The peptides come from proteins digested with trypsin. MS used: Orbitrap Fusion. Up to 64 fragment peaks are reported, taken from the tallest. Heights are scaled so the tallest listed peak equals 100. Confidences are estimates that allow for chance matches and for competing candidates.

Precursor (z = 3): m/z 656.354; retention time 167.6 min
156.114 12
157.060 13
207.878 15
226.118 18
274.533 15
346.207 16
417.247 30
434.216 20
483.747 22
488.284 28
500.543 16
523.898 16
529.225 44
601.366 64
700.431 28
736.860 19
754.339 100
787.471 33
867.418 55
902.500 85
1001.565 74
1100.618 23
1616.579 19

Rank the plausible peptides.
QGDDLPQIVVDSVLAAAAGK (prob. 99%)

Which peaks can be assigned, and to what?
* 226.118 = PQ internal
* 346.207 = y4
* 417.247 = y5
* 488.284 = y6
* 529.225 = b5
* 601.366 = y7
* 700.431 = y8
* 754.339 = b7
* 787.471 = y9
* 867.418 = b8
* 902.500 = y10
* 1001.565 = y11
* 1100.618 = y12

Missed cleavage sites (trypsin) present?
Missed sites: 0.

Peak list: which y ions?
y4, y5, y6, y7, y8, y9, y10, y11 and y12.

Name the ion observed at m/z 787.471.
m/z 787.471 is due to y9, that is, the last 9 residues (SVLAAAAGK), charge 1+.

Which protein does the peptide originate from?
Coenzyme F420:L-glutamate ligase-like domain-containing protein (CLOSTASPAR_02676, C0D094, [Clostridium] asparagiforme), residues 20 to 39.